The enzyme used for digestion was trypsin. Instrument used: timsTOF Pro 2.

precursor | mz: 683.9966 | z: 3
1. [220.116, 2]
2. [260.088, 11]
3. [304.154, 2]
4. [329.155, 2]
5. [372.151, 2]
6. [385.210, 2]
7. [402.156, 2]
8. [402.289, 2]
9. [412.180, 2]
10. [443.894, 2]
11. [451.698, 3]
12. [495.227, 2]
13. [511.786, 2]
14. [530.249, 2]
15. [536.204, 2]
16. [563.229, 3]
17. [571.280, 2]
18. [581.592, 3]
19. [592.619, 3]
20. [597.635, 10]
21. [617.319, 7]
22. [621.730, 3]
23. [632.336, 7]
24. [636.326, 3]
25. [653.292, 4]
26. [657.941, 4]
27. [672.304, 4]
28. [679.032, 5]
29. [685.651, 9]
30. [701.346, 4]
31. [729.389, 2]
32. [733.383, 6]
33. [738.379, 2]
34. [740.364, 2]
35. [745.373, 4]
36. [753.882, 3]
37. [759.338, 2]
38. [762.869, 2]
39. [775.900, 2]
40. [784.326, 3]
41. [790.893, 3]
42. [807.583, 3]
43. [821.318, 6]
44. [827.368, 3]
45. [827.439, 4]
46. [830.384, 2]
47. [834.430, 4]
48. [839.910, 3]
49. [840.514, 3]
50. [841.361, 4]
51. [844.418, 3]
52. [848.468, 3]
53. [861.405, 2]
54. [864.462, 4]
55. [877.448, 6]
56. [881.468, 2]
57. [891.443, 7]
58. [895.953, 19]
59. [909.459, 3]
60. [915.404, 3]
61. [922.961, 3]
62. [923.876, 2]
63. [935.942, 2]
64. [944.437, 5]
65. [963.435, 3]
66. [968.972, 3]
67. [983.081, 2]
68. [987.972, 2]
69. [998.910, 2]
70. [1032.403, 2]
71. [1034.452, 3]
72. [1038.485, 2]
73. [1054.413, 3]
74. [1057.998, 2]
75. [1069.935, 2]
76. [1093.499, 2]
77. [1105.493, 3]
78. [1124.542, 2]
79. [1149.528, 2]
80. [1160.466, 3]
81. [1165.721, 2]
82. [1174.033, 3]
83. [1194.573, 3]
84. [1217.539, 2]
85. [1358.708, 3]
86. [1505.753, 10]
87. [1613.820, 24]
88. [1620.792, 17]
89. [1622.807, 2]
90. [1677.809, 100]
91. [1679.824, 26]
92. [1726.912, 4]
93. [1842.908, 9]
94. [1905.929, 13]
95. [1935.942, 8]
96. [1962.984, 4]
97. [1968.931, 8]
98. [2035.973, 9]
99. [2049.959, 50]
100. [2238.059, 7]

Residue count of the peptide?
Residue count: 19.

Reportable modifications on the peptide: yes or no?
Yes. To be listed: oxidation on M7 and oxidation on M17.

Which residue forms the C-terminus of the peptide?
Lysine [K].

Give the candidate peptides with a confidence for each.
SGDLGDM[Oxidation]EPLKGTTPLM[Oxidation]QK 0.99

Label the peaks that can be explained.
mz,ion
260.09,b3
412.18,b5-H2O
597.64,y16(3+)
632.34,y5
733.38,y6
834.43,y7
891.44,y8
895.95,y16(2+)
944.44,y17-H2O(2+)
1358.71,y12
1505.75,y13
1620.79,y14
1677.81,y15
1905.93,y17
1962.98,y18
2049.96,p